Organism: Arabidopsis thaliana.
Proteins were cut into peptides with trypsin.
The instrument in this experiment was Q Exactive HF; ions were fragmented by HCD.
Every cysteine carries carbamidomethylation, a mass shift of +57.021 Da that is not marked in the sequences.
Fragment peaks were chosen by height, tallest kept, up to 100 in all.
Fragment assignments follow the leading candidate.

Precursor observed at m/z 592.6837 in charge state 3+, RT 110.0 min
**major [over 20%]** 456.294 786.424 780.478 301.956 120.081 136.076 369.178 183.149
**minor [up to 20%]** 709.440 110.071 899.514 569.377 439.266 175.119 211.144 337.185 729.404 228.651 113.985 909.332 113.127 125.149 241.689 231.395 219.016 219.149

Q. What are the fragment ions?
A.
mz,ion
175.119,y1
456.294,y4
228.651,y4++
569.377,y5
729.404,y6
786.424,y7
899.514,y8
709.440,b6
780.478,b7
439.266,b8++
219.149,a2
183.149,internal PL-CO
211.144,internal PL
110.071,H immonium
120.081,F immonium

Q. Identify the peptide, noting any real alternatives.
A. FVVHLLAPLGCLPIAR (confidence 99%)

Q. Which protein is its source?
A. GDSL esterase/lipase At1g54020 (At1g54020, Q9C5N8), residues 200 to 215.

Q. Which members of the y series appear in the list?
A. y1, y4, y5, y6, y7 and y8.

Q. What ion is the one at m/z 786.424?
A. Assignment for m/z 786.424: y7, i.e. the last 7 residues (GCLPIAR), charge 1+.